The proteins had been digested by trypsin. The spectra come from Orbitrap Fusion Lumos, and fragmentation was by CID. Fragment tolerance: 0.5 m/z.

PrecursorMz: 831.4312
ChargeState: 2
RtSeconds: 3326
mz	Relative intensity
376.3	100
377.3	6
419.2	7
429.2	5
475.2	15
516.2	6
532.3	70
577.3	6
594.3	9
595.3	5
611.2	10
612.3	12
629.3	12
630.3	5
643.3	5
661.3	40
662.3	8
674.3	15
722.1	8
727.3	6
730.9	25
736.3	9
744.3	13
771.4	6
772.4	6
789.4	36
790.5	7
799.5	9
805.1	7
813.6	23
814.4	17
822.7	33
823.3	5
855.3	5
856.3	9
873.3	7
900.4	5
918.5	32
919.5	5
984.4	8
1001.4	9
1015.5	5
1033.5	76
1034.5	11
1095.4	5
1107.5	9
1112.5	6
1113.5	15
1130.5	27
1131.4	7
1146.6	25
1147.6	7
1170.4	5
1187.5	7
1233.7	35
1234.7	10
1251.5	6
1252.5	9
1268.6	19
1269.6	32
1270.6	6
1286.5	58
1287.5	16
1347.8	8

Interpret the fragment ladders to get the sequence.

Given a precursor m/z of 831.4312 and a charge of 2+, the neutral mass equals 1660.848 Da.

y series, read from the C-terminus, beginning at water plus a proton (19.018):
y1 376.3: +357.3 = K(+229.16)
y2 475.2: +98.9 = V
y3 532.3: +57.1 = G
y4 661.3: +129.0 = E
y5 789.4: +128.1 = Q
y6 918.5: +129.1 = E
y7 1033.5: +115.0 = D
y8 1146.6: +113.1 = L/I
y9 1233.7: +87.1 = S
y10 1347.8: +114.1 = N
Mass difference, last y ion to MH+: 314.1 = a gap that may be Q + W (this step gives no order)

b series, read from the N-terminus, starting from a proton (1.007):
b 429.2: +428.2 = a gap that may be A + K(+229.16) (this step gives no order)
b 516.2: +87.0 = S
b 629.3: +113.1 = L/I
b 744.3: +115.0 = D
b 873.3: +129.0 = E
b 1001.4: +128.1 = Q
b 1130.5: +129.1 = E
b 1187.5: +57.0 = G
b 1286.5: +99.0 = V
How far from the last b ion to MH+ minus water? 357.3 = K(+229.16)

Combined: [314.1]NSLDEQEGVK[TMT6plex]. These steps give only the mass of each gap. L = Leu or Ile.

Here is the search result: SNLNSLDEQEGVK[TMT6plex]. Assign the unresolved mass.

- SNL: calculated 314.159, observed 314.1
Total: 1660.847 Da calculated, 1660.848 Da from the precursor.

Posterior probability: 99%
Marked peaks: 376.3 -> y1 | 377.3 -> y1 isotope | 429.2 -> b4 | 475.2 -> y2 | 516.2 -> b5 | 532.3 -> y3 | 611.2 -> b6-H2O | 612.3 -> b6-NH3 | 629.3 -> b6 | 630.3 -> b6 isotope | 643.3 -> y4-H2O | 661.3 -> y4 | 662.3 -> y4 isotope | 674.3 -> y10^2 | 727.3 -> b7-NH3 | 730.9 -> y11^2 | 744.3 -> b7 | 771.4 -> y5-H2O | 772.4 -> y5-NH3 | 789.4 -> y5 | 790.5 -> y5 isotope | 822.7 -> parent-H2O^2 | 855.3 -> b8-H2O | 856.3 -> b8-NH3 | 873.3 -> b8 | 900.4 -> y6-H2O | 918.5 -> y6 | 919.5 -> y6 isotope | 984.4 -> b9-NH3 | 1001.4 -> b9 | 1015.5 -> y7-H2O | 1033.5 -> y7 | 1034.5 -> y7 isotope | 1112.5 -> b10-H2O | 1113.5 -> b10-NH3 | 1130.5 -> b10 | 1131.4 -> b10 isotope | 1146.6 -> y8 | 1147.6 -> y8 isotope | 1170.4 -> b11-NH3 | 1187.5 -> b11 | 1233.7 -> y9 | 1234.7 -> y9 isotope | 1268.6 -> b12-H2O | 1269.6 -> b12-NH3 | 1270.6 -> b12-NH3 isotope | 1286.5 -> b12 | 1287.5 -> b12 isotope | 1347.8 -> y10